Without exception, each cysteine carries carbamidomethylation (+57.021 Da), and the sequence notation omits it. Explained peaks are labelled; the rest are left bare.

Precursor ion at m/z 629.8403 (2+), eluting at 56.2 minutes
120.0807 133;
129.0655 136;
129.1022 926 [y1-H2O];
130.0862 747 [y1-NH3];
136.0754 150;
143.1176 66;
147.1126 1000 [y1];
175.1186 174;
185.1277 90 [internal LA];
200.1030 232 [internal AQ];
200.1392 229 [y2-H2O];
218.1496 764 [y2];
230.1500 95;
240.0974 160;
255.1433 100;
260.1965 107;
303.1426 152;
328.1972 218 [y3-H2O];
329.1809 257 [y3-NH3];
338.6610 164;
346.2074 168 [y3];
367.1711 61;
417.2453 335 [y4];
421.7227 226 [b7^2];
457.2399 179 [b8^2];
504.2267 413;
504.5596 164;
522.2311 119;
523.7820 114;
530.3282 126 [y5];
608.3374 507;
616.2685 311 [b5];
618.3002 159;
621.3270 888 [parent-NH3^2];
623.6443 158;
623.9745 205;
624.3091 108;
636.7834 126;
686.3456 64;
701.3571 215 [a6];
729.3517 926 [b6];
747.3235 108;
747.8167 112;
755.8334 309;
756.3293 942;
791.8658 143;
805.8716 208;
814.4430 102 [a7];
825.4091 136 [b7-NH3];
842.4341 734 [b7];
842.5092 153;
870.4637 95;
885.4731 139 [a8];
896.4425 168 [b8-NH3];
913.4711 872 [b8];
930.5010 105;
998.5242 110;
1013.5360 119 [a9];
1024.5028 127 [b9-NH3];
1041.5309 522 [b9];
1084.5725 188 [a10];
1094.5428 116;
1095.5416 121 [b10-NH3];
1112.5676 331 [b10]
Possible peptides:
#1 [+43.0058]-ASREEILAQAK: low

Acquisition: This one is from Homo sapiens. Conditions of this sample: strain: LX-2; material: hepatic stellate cells (live-cell labeling); comparison: 10 µM DP-PT probe versus no-probe control. Digest: trypsin. Spectra from Q Exactive, fragmentation method HCD.